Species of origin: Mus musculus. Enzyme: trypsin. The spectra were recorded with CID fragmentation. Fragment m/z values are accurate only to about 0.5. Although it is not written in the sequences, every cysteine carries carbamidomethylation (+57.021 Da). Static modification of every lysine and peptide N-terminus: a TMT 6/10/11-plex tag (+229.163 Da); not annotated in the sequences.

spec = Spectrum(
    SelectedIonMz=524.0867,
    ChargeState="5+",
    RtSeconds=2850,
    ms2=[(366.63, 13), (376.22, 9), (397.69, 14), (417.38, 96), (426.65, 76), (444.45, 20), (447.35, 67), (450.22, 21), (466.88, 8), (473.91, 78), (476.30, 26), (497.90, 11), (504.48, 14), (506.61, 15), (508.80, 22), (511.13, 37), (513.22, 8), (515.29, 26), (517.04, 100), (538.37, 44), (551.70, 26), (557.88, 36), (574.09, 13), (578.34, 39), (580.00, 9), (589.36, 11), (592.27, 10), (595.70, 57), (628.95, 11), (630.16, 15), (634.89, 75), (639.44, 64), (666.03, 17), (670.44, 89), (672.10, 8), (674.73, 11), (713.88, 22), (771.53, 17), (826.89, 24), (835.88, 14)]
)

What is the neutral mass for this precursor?
The m/z less the proton mass (1.00728), all multiplied by 5, is 2615.397 Da.

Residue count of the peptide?
19 residues long.

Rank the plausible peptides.
VNDEHPAYLASDEITTVRK (almost certain, 99%)

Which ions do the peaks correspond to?
376.22,y(1)
417.38,y(5)^2+
426.65,y(9)^3+
473.91,y(6)^2+
538.37,y(7)^2+
578.34,b(8)^2+
634.89,b(9)^2+
639.44,y(9)^2+
670.44,b(10)^2+
713.88,b(11)^2+
771.53,b(12)^2+
835.88,b(13)^2+

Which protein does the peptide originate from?
Dynamin-like GTPase OPA1, mitochondrial (Opa1, P58281), residues 801 to 819 (shared; other genes: 1).

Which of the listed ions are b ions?
b8, b9, b10, b11, b12 and b13.